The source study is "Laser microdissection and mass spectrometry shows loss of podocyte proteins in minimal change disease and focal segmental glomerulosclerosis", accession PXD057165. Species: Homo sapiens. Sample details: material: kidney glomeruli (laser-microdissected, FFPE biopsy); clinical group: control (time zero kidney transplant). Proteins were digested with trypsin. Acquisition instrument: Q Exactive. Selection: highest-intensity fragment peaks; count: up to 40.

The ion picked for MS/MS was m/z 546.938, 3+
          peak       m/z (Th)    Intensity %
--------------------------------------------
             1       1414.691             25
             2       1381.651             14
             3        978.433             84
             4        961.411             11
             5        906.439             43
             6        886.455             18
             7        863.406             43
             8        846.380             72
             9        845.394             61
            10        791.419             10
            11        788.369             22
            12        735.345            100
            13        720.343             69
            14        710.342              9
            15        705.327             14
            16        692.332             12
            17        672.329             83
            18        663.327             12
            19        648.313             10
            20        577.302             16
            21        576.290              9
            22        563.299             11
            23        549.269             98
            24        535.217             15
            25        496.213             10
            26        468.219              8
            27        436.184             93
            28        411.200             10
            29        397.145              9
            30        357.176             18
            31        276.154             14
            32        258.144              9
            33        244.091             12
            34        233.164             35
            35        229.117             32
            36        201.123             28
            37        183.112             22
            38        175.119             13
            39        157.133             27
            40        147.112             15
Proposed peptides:
1. [+26.0157]-AHGQDLGTLGSC[+57.0215]LQR: 35%
Neutral mass: 1637.792 Da
Interpreted peaks: 720.34 (y6); 788.37 (b8-H2O); 535.22 (b5); 705.33 (b7); 175.12 (y1); 663.33 (y5); 648.31 (b6); 576.29 (y4)